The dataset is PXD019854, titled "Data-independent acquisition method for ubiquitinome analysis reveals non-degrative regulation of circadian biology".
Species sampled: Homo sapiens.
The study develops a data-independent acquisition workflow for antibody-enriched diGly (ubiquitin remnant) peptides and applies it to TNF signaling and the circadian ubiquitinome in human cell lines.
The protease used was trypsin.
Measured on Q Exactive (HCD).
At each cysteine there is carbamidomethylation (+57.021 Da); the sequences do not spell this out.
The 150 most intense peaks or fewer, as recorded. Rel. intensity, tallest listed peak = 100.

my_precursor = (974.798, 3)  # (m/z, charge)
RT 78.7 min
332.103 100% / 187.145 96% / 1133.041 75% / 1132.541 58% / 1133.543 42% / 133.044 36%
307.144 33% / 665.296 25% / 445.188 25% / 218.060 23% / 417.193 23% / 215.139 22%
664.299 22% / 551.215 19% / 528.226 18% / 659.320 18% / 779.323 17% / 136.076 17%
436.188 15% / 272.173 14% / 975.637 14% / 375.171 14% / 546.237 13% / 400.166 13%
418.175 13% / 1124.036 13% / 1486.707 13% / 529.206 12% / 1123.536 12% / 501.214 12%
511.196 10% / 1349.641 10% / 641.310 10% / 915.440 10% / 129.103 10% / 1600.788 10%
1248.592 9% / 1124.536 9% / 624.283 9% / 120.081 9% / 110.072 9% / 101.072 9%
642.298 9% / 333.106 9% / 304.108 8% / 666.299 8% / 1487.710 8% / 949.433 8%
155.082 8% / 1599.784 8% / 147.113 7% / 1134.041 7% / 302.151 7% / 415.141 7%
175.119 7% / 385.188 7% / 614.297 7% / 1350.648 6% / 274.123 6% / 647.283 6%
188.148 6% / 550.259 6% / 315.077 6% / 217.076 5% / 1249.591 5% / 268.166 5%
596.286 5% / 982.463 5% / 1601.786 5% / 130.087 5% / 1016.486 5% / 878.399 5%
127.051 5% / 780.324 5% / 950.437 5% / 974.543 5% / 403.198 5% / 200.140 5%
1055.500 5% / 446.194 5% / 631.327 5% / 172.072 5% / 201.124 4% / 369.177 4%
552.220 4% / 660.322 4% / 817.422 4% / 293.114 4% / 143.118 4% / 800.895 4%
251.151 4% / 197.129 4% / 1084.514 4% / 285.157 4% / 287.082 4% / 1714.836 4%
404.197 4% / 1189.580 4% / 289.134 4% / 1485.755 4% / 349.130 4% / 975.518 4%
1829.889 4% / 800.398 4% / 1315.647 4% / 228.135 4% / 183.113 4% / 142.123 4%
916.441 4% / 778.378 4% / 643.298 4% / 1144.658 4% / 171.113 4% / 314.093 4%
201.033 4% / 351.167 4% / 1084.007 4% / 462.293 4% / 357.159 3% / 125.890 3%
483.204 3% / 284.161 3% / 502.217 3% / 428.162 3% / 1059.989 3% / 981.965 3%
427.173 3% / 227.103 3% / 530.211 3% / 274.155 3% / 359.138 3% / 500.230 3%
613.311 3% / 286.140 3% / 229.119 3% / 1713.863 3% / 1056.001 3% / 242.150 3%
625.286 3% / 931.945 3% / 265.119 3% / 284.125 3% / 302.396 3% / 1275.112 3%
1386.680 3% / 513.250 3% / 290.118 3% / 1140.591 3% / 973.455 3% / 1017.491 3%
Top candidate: TICGNIPGFTFDIHTGK[GG]AVDIDECK
How sure: very high
Not ruled out: none close
Modifications: a diglycine remnant of ubiquitin on K17
Molecular formula: C126H196N34O42S2
Calculated monoisotopic mass: 2921.3688 Da
Matched intensity: 75%
Backbone bonds with an ion: 20 of 24
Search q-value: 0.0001
Protein match: Fibrillin-2 (FBN2, P35556)
Location: 1789-1813
Order not fixed by the main ion series: T1-I2, G4-N5, T10-D12
Ion assignments: 147.11 = y1; 307.14 = y2; 436.19 = y3; 551.22 = y4; 664.30 = y5; 779.32 = y6; 878.40 = y7; 949.43 = y8; 596.29 = y9(2+); 1248.59 = y10; 1349.64 = y11; 1486.71 = y12; 1599.78 = y13; 800.40 = y13(2+); 981.97 = y16(2+); 1055.50 = y17(2+); 1084.01 = y18(2+); 1132.54 = y19(2+); 215.14 = b2; 375.17 = b3; 546.24 = b5; 659.32 = b6; 129.10 = y1-18; 130.09 = y1-17; 289.13 = y2-18; 290.12 = y2-17; 418.18 = y3-18; 1123.54 = y19-18(2+); 197.13 = b2-18; 357.16 = b3-18; 528.23 = b5-18; 529.21 = b5-17; 641.31 = b6-18; 642.30 = b6-17; 778.38 = b14-18(2+); 187.15 = a2; 631.33 = a6; 143.12 = int. AV-28; 155.08 = int. PG; 171.11 = int. AV; 172.07 = int. GN; 200.14 = int. NI-28; 201.12 = int. DI-28; 218.06 = int. CG; 228.14 = int. NI; 229.12 = int. DI; 251.15 = int. IH; 268.17 = int. IPG; 274.12 = int. IC; 285.16 = int. GNI; 286.14 = int. AVD; 302.15 = int. PGF; 332.10 = int. CGN; 403.20 = int. PGFT; 445.19 = int. ICGN; 513.25 = int. FDIH; 665.30 = int. PGFTFD; 110.07 = H immonium; 120.08 = F immonium; 133.04 = C(cam) immonium; 188.15 = a2 M+1; 333.11 = int. CGN M+1; 446.19 = int. ICGN M+1; 530.21 = b5-17 M+1; 552.22 = y4 M+1; 643.30 = b6-17 M+1; 660.32 = b6 M+1; 666.30 = int. PGFTFD M+1; 780.32 = y6 M+1; 800.90 = y13(2+) M+1; 950.44 = y8 M+1; 982.46 = y16(2+) M+1; 1056.00 = y17(2+) M+1; 1084.51 = y18(2+) M+1; 1124.04 = y19-18(2+) M+1; 1124.54 = y19-18(2+) M+2; 1133.04 = y19(2+) M+1; 1133.54 = y19(2+) M+2; 1134.04 = y19(2+) M+3; 1249.59 = y10 M+1; 1350.65 = y11 M+1; 1487.71 = y12 M+1; 1600.79 = y13 M+1; 1601.79 = y13 M+2